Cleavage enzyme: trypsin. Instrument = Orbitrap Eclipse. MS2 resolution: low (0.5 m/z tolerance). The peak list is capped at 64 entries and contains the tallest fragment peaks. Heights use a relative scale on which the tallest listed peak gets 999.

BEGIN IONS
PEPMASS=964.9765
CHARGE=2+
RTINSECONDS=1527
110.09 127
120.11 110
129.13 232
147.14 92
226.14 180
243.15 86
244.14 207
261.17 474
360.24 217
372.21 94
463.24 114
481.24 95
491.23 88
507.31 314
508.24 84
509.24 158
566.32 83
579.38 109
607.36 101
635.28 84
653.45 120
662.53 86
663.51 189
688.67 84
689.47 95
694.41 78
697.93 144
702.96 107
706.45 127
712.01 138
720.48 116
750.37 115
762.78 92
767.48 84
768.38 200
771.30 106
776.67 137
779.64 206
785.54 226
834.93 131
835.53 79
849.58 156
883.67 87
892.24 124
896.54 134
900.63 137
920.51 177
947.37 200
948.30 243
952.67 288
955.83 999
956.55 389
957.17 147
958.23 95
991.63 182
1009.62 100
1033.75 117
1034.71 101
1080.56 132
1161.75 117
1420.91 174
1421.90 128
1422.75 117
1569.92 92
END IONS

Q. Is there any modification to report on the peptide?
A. Nope.

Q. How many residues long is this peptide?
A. 18 residues.

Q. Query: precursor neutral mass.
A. Result 1927.938 Da; calc: (m/z − 1.00728) × 2.

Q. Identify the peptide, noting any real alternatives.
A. ENQHGSDKLAGEGVFVNK
Assignment confidence: almost certain, 99%
Runners-up: none found

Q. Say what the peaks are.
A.
- imm. H, 110.09
- imm. F, 120.11
- y1-H2O, 129.13
- y1, 147.14
- b2-H2O, 226.14
- y2-H2O, 243.15
- b2, 244.14
- y2, 261.17
- y3, 360.24
- b3, 372.21
- a4, 481.24
- b4-H2O, 491.23
- y4, 507.31
- y4 M+1, 508.24
- b4, 509.24
- b5, 566.32
- b6-H2O, 635.28
- b13(2+), 662.53
- y6, 663.51
- b14(2+), 712.01
- b7-H2O, 750.37
- b7, 768.38
- y15(2+), 779.64
- b15(2+), 785.54
- y8, 849.58
- b8, 896.54
- y17(2+), 900.63
- y9, 920.51
- precursor-H2O(2+), 955.83
- b9, 1009.62
- y10, 1033.75
- b10, 1080.56
- y11, 1161.75
- y14, 1420.91
- y14 M+1, 1421.90

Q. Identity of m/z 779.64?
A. The identity of the m/z 779.64 peak is y15(2+): the last 15 residues (HGSDKLAGEGVFVNK), charge 2+.

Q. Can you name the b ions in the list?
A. b2, b3, b4, b5, b7, b8, b9, b10, b13, b14 and b15.

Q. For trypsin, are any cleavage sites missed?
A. 1, namely after K8.

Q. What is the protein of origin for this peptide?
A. Uncharacterized protein (TGME49_225690, S8G5U5), residues 402 to 419.